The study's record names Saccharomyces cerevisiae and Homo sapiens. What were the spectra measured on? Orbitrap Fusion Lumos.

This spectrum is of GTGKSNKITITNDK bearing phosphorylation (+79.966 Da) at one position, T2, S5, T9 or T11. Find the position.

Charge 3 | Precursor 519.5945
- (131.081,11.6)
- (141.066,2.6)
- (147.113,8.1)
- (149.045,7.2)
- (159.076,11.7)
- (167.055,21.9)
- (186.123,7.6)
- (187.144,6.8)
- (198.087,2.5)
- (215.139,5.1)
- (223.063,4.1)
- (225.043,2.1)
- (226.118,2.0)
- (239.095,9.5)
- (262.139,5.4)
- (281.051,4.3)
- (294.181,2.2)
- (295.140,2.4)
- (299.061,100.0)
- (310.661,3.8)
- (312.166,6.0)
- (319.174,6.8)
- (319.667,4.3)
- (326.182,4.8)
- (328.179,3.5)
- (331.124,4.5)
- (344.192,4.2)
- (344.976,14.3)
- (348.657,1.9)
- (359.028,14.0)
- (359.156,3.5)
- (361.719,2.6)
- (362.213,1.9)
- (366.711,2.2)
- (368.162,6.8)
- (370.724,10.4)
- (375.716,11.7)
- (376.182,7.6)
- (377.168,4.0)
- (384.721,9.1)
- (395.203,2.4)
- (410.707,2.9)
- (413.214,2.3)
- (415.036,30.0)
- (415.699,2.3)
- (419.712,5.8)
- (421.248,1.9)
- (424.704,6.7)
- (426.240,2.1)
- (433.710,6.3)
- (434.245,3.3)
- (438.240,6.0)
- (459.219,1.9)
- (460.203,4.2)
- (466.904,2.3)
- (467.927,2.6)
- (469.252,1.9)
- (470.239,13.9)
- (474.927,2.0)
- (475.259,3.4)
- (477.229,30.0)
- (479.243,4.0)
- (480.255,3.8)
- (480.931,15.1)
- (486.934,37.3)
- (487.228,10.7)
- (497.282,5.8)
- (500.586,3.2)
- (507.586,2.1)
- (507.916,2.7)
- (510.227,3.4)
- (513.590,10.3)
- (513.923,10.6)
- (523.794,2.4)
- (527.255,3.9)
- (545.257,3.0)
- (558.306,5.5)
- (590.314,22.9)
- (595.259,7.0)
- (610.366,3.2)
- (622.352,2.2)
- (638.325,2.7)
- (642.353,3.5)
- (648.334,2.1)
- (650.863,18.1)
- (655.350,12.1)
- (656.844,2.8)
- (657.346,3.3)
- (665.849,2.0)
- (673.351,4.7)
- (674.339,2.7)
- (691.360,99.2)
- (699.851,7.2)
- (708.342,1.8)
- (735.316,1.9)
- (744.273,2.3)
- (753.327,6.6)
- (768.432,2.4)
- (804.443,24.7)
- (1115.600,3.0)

S5 bears the modification, and the peptide is GTGKS[+79.9663]NKITITNDK. The fragment evidence, b2 at 159.076, b4 at 344.192 and y12^2 at 699.851, agrees with S5 but not with T2. S5 fits y9^2 at 523.794 and y7 at 804.443; the alternative, T9, fails to. Putting the modification on S5 matches y4 at 477.229, y5 at 590.314 and y7 at 804.443; putting it on T11 does not.

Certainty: high
Peak labels:
131.081  a2
141.066  b2-18
147.113  y1
159.076  b2
186.123  internal GK
187.144  internal IT-28
198.087  b3-18
215.139  internal IT
262.139  y2
326.182  b4-18
328.179  b7-98^2
331.124  internal TND
344.192  b4
359.156  y3-17
368.162  b7-18^2
376.182  y3
377.168  b7^2
384.721  b8-98^2
413.214  b5-98
424.704  b8-18^2
433.710  b8^2
459.219  y4-18
460.203  y4-17
466.904  y12^3
477.229  y4
486.934  p-98^3
500.586  y13^3
513.590  p-18^3
513.923  p-17^3
523.794  y9^2
527.255  b6-98
558.306  y10-98^2
590.314  y5
622.352  y11-98^2
650.863  y12-98^2
655.350  b7-98
656.844  b13-98^2
657.346  b13-98^2 isotope
673.351  y6-18
674.339  y6-17
691.360  y6
699.851  y12^2
735.316  b7-18
753.327  b7
768.432  b8-98
804.443  y7
1115.600  y10-98